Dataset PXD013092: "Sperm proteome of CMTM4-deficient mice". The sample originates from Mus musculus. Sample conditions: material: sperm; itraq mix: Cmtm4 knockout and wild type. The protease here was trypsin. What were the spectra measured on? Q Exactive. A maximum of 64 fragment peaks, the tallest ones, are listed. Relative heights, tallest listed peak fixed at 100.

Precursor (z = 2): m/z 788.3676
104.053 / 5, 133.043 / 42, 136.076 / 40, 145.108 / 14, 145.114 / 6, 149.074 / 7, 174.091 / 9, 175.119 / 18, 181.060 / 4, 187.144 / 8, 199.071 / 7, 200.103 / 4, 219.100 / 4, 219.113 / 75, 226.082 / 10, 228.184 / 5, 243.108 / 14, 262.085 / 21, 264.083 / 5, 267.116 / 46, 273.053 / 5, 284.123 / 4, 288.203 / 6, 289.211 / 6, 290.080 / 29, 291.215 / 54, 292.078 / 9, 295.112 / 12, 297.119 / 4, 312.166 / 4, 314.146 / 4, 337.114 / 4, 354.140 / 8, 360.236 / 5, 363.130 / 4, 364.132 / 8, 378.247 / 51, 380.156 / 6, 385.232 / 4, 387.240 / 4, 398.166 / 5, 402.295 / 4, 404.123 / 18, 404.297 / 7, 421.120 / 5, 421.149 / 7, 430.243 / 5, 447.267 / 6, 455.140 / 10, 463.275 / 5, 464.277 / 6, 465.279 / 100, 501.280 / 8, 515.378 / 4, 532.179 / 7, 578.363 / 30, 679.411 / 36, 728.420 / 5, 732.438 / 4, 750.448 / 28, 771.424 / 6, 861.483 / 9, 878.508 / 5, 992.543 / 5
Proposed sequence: YMC[+57.0215]ENQATISSK[+144.1021]
Probability correct: 99%
Other candidates: none
Modifications: carbamidomethylation on C3 and an iTRAQ 4-plex tag on K12; Formula: C62[13C]3H106N17[15N]O23S2; Monoisotopic mass: 1574.7191 Da; Precursor mass error: +1.0 ppm; Bond coverage: 10 of 11; Organism: Mus musculus; Measured neutral mass: 1574.721 Da
Annotated peaks: 104.053 immonium M, 133.043 immonium C(cam), 136.076 immonium Y, 145.108 tag ion, 200.103 int. QA, 243.108 int. NQ, 262.085 int. C[+57.0215]E-CO, 264.083 int. MC[+57.0215]-CO, 267.116 a(2), 290.080 int. C[+57.0215]E, 291.215 y(1), 292.078 int. MC[+57.0215], 295.112 b(2), 314.146 int. NQA, 360.236 y(2)-H2O, 378.247 y(2), 404.123 int. C[+57.0215]EN, 421.120 int. MC[+57.0215]E, 447.267 y(3)-H2O, 455.140 b(3), 465.279 y(3), 532.179 int. C[+57.0215]ENQ, 578.363 y(4), 679.411 y(5), 732.438 y(6)-H2O, 750.448 y(6), 861.483 y(7)-NH3, 878.508 y(7), 992.543 y(8)